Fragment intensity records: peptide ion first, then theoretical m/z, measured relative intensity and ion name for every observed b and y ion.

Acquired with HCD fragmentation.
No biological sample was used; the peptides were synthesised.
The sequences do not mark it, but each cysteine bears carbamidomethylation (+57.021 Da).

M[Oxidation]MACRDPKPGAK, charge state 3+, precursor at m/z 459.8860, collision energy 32
(372.224 1.00) y4
(299.190 0.82) y6^2
(781.279 0.41) b6
(550.287 0.22) y10^2
(597.372 0.20) y6
(147.113 0.17) y1
(500.319 0.09) y5
(275.171 0.07) y3
(218.150 0.06) y2
(615.808 0.06) y11^2
(279.083 0.04) b2
(391.143 0.04) b6^2
(514.769 0.02) y9^2
(186.616 0.02) y4^2
(1006.427 0.01) b8

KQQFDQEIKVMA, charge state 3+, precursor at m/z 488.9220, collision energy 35
(385.219 1.00) b3
(647.315 0.98) b5
(448.259 0.74) y4
(561.343 0.65) y5
(1017.500 0.59) b8
(221.095 0.44) y2
(904.416 0.40) b7
(257.161 0.37) b2
(532.288 0.36) b4
(775.373 0.28) b6
(622.835 0.23) b10^2
(690.385 0.19) y6
(320.164 0.12) y3
(324.161 0.12) b5^2
(193.113 0.08) b3^2

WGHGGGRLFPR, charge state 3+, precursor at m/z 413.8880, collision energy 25
(527.289 1.00) y10^2
(430.248 0.55) y8^2
(498.778 0.34) y9^2
(401.738 0.05) y7^2
(381.167 0.05) b3
(272.172 0.05) y2
(532.324 0.04) y4
(244.108 0.03) b2
(419.240 0.02) y3
(175.119 0.02) y1
(533.273 0.01) b10^2
(354.670 0.01) b7^2
(484.746 0.01) b9^2
(859.490 0.01) y8
(438.188 0.01) b4

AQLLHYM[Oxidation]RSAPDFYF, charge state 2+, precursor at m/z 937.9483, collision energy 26
(855.409 1.00) b14^2
(773.877 0.95) b13^2
(700.343 0.84) b12^2
(688.298 0.50) y5
(1187.599 0.48) b10
(313.187 0.48) b3
(725.316 0.35) y11^2
(200.103 0.29) b2
(563.330 0.23) b5
(1449.626 0.23) y11
(1312.567 0.23) y10
(838.401 0.19) y13^2
(594.303 0.18) b10^2
(781.858 0.16) y12^2
(726.393 0.14) b6
(1149.503 0.12) y9
(426.271 0.12) b4
(329.150 0.09) y2
(1002.468 0.08) y8
(759.335 0.07) y6
(1562.710 0.07) y12
(1116.562 0.06) b9
(873.429 0.06) b7
(1029.530 0.05) b8
(1399.679 0.05) b12
(476.218 0.04) y3
(902.430 0.04) y14^2
(1546.747 0.03) b13
(558.785 0.02) b9^2
(1675.794 0.02) y13
(166.086 0.01) y1

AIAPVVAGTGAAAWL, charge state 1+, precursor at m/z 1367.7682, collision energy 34
(551.355 1.00) b6
(452.287 0.76) b5
(256.166 0.54) b3
(353.218 0.46) b4
(318.181 0.36) y2
(185.128 0.35) b2
(622.392 0.35) b7
(908.520 0.22) b11
(837.483 0.19) b10
(679.414 0.19) b8
(979.557 0.15) b12
(780.461 0.12) b9
(389.218 0.06) y3
(1050.594 0.05) b13

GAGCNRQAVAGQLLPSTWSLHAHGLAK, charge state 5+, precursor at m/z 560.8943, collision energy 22
(702.873 1.00) y13^2
(642.317 0.44) b13^2
(585.775 0.41) b12^2
(468.918 0.30) y13^3
(654.346 0.04) y12^2
(698.859 0.03) b14^2
(493.235 0.03) b10^2
(521.746 0.03) b11^2
(759.415 0.02) y14^2
(457.717 0.02) b9^2
(610.830 0.02) y11^2
(506.612 0.02) y14^3
(914.426 0.01) b9
(560.307 0.01) y10^2
(733.410 0.01) y7
(129.066 0.01) b2
(186.087 0.01) b3
(596.352 0.01) y6
(408.182 0.01) b8^2
(985.463 0.01) b10
(815.957 0.01) y15^2
(525.314 0.01) y5
(388.255 0.01) y4
(1170.543 0.01) b12
(815.358 0.01) b8
(218.150 0.01) y2
(147.113 0.01) y1
(933.526 0.01) y9
(467.267 0.01) y9^2
(1042.485 0.01) b11
(846.494 0.01) y8
(662.702 0.01) y19^3
(1119.606 0.01) y10
(372.664 0.01) b7^2
(346.118 0.01) b4

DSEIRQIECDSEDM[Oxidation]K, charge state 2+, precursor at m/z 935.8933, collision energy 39
(1246.537 1.00) b10
(294.148 0.76) y2
(971.479 0.73) b8
(332.109 0.60) b3
(147.113 0.60) y1
(729.353 0.40) b6
(1577.638 0.40) b13
(601.294 0.38) b5
(842.437 0.31) b7
(1462.611 0.31) b12
(1131.510 0.29) b9
(1333.569 0.20) b11
(203.066 0.19) b2
(409.175 0.15) y3
(445.193 0.09) b4
(625.250 0.06) y5
(900.307 0.05) y7

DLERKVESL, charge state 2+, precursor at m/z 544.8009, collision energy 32
(870.468 1.00) b7
(219.134 0.99) y2
(642.357 0.69) b5
(487.287 0.69) y8^2
(741.425 0.66) b6
(435.738 0.65) b7^2
(479.254 0.65) b8^2
(132.102 0.58) y1
(229.118 0.45) b2
(860.484 0.42) y7
(430.745 0.24) y7^2
(371.216 0.23) b6^2
(514.262 0.20) b4
(957.500 0.16) b8
(575.340 0.09) y5
(366.224 0.08) y6^2
(358.161 0.06) b3
(348.177 0.06) y3

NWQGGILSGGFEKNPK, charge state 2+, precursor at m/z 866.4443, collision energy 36
(963.489 1.00) y9
(1076.573 0.81) y10
(1303.700 0.77) y13
(244.166 0.68) y2
(301.130 0.68) b2
(429.188 0.54) b3
(876.457 0.52) y8
(358.208 0.48) y3
(486.303 0.43) y4
(1246.679 0.26) y12
(147.113 0.19) y1
(1189.658 0.19) y11
(819.436 0.17) y7
(615.346 0.15) y5
(762.414 0.12) y6
(1431.759 0.06) y14
(538.790 0.05) y10^2
(716.383 0.04) y14^2

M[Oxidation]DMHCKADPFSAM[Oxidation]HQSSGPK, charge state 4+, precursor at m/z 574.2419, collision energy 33
(645.301 1.00) y12^2
(503.183 0.66) b8^2
(523.240 0.29) y10^2
(430.536 0.29) y12^3
(740.369 0.28) y7
(475.251 0.24) y5
(603.310 0.23) y6
(147.113 0.19) y1
(596.774 0.19) y11^2
(702.814 0.15) y13^2
(263.070 0.14) b2
(370.688 0.13) y7^2
(634.286 0.13) y17^3
(445.669 0.12) b7^2
(704.278 0.11) b12^2
(677.966 0.11) y18^3
(410.151 0.10) b6^2
(244.166 0.10) y2
(388.219 0.10) y4
(444.206 0.09) y8^2
(738.333 0.08) y14^2
(1005.359 0.08) b8

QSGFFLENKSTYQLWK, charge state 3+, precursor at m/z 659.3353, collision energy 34
(333.192 1.00) y2
(925.478 0.97) y7
(147.113 0.74) y1
(705.375 0.46) y11^2
(838.446 0.37) y6
(778.909 0.33) y12^2
(446.276 0.32) y3
(737.398 0.28) y5
(584.311 0.23) y9^2
(527.290 0.20) y8^2
(1167.616 0.20) y9
(216.098 0.19) b2
(574.335 0.19) y4
(1053.573 0.16) y8
(648.833 0.15) y10^2
(1296.658 0.14) y10
(880.954 0.11) y14^2
(924.470 0.09) y15^2
(273.119 0.06) b3
(620.304 0.04) b11^2

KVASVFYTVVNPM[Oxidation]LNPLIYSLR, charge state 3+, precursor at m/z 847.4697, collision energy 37
(861.519 1.00) y7
(975.562 0.42) y8
(1088.646 0.31) y9
(175.119 0.31) y1
(538.298 0.29) y4
(651.382 0.22) y5
(995.556 0.17) b9
(632.377 0.15) b6
(896.488 0.14) b8
(375.235 0.11) y3
(485.308 0.10) b5
(795.440 0.09) b7
(1208.667 0.08) b11
(1332.734 0.08) y11
(764.466 0.07) y6
(1094.625 0.06) b10
(666.871 0.06) y11^2
(288.203 0.05) y2
(299.208 0.04) b3
(873.485 0.04) y15^2
(431.263 0.03) y7^2
(228.171 0.03) b2

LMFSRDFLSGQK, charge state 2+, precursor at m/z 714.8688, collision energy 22
(679.377 1.00) y6
(1282.625 0.78) b11
(750.360 0.76) b6
(592.807 0.67) y10^2
(147.113 0.61) y1
(1010.513 0.59) b8
(419.225 0.56) y4
(332.193 0.26) y3
(1097.545 0.21) b9
(641.816 0.20) b11^2
(1154.566 0.18) b10
(245.132 0.13) b2

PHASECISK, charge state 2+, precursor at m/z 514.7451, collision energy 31
(466.219 1.00) y8^2
(794.371 0.86) y7
(235.119 0.85) b2
(234.145 0.31) y2
(147.113 0.27) y1
(723.334 0.27) y6
(931.430 0.15) y8
(682.261 0.11) b6
(507.260 0.08) y4
(306.156 0.07) b3
(347.229 0.04) y3
(636.302 0.03) y5
(882.377 0.03) b8
(522.231 0.02) b5
(393.188 0.02) b4